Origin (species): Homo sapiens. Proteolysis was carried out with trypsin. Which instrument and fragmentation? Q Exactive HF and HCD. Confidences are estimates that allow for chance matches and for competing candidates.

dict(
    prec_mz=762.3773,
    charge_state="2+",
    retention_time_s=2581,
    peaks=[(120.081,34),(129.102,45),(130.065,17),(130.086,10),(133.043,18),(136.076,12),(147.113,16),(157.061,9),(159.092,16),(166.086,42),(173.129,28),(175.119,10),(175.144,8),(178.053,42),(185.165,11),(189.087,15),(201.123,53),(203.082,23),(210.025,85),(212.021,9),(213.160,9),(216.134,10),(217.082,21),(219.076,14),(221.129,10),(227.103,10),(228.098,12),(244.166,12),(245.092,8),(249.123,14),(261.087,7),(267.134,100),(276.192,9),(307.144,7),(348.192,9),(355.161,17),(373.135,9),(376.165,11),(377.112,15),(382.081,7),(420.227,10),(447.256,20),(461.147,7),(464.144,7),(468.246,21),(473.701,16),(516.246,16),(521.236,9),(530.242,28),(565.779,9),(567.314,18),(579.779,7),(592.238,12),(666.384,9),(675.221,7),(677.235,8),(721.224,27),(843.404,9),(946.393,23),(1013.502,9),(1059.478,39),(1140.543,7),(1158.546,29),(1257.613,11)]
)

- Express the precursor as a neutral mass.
  1522.740 Da, the result of (m/z minus 1.00728) times 2.

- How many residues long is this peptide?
  Peptide length = 13 residues.

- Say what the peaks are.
  166.086 is y1, 267.134 is y2, 217.082 is b2, 377.112 is b3, 464.144 is b4, 592.238 is b5, 946.393 is b8, 473.701 is b8^2, 1059.478 is b9, 530.242 is b9^2, 1158.546 is b10, 579.779 is b10^2, 1257.613 is b11, 249.123 is y2-18, 348.192 is y3-18, 447.256 is y4-18, 521.236 is b9-18^2, 1140.543 is b10-18, 189.087 is a2, 355.161 is int(PEQ), 376.165 is int(C(cam)SK), 468.246 is int(PEQL), 567.314 is int(PEQLV), 666.384 is int(PEQLVV), 120.081 is F immonium, 133.043 is C(cam) immonium

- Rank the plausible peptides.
  SEC(cam)SKPEQLVVTF [confident]

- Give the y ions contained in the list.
  y1 and y2.